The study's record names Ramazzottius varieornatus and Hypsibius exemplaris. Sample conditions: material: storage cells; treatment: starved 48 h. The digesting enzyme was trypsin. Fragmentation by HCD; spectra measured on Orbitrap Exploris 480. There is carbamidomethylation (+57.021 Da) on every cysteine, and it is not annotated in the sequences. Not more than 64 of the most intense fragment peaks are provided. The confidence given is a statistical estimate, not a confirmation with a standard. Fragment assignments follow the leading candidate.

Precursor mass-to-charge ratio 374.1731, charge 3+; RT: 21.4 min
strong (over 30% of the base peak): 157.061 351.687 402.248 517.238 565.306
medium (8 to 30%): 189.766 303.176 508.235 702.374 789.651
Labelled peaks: {"303.176": "y2", "351.687": "y5^2", "402.248": "y3", "508.235": "y8-H2O^2", "517.238": "y8^2", "565.306": "y4", "702.374": "y5"}
Peptide call: SDDTHYVQR
Estimated probability: 0.99
Formula: C46H69N15O18 | Backbone bonds with an ion: 5 of 8 | Species: Hypsibius exemplaris | Precursor neutral mass: 1119.497 Da | Order not shown by the fragments: D2-T4, Q8-R9